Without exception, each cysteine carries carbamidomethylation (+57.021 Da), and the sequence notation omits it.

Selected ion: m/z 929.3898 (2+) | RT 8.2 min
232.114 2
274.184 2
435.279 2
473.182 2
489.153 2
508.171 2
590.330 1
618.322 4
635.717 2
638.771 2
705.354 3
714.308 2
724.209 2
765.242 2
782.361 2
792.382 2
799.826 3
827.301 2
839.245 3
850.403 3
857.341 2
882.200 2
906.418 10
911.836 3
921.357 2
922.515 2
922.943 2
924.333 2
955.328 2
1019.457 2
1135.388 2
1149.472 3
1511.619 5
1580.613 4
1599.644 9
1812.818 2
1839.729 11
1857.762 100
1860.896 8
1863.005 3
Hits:
- CVSCGCDLGGSSSGAEVR 0.90
PTMs: only the fixed ones; Formula: C69H116N24O30S3; Calculated mass: 1856.7451 Da; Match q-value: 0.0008; Protein: LIM domain only 7 (Lmo7, A0AAQ4VMW3); Residues: 1673-1690
Marked peaks:
274.184: y2
618.322: y6
705.354: y7
792.382: y8
906.418: y10
1511.619: y15
799.826: y16++
724.209: b6
839.245: b7
638.771: y13-H2O++
1580.613: y16-H2O
489.153: b4-H2O
1135.388: b11-H2O
232.114: a2

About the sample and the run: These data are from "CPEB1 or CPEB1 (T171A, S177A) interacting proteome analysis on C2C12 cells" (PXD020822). The origin of the sample is Mus musculus. Experimental condition: strain: C2C12; material: myoblast cells; treatment: mVenus antibody immunoprecipitation; time: 48 hours after transfection; medium: DMEM with 10% fetal bovine serum. The digestion used trypsin. MS instrument: timsTOF Pro.